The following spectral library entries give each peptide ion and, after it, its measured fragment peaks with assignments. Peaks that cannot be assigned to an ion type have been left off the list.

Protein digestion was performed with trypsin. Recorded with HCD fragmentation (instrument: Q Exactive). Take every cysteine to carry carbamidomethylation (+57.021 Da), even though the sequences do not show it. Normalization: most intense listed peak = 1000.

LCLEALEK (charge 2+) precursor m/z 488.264
> (84.045,100) [immonium E-H2O]
> (84.081,68) [immonium K-NH3]
> (86.097,1000) [immonium L/I]
> (102.055,64) [immonium E]
> (129.102,172) [y(1)-H2O]
> (130.086,51) [y(1)-NH3]
> (147.113,101) [y(1)]
> (246.127,90) [a(2)]
> (258.145,47) [y(2)-H2O]
> (274.122,139) [b(2)]
> (276.155,39) [y(2)]
> (314.171,42) [internal-LEA]
> (389.240,28) [y(3)]
> (431.720,52) [y(7) 2+]
> (460.277,63) [y(4)]
> (589.317,121) [y(5)]
> (702.403,244) [y(6)]
> (862.434,149) [y(7)]
Certainty: 99%

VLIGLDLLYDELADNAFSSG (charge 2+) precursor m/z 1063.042
> (163.071,290) [y(2)]
> (175.071,359) [internal-SS]
> (185.165,323) [a(2)]
> (207.113,181) [internal-FS-CO]
> (213.160,923) [b(2)]
> (230.077,176) [internal-DN]
> (232.093,111) [y(3)-H2O]
> (235.108,297) [internal-FS]
> (250.103,298) [y(3)]
> (284.197,119) [internal-LIG]
> (301.115,434) [internal-ADN]
> (326.244,259) [b(3)]
> (372.152,161) [internal-ADNA]
> (383.265,445) [b(4)]
> (397.172,319) [y(4)]
> (399.224,387) [internal-IGLD]
> (468.356,166) [a(5)]
> (496.350,308) [b(5)]
> (593.365,170) [b(6)-H2O]
> (611.376,771) [b(6)]
> (696.467,175) [a(7)]
> (706.451,110) [b(7)-H2O]
> (724.461,1000) [b(7)]
> (809.550,109) [a(8)]
> (837.543,585) [b(8)]
> (1000.613,242) [b(9)]
> (1115.639,200) [b(10)]
> (1244.680,588) [b(11)]
> (1357.768,190) [b(12)]
> (1728.920,172) [b(16)]
Certainty: 99%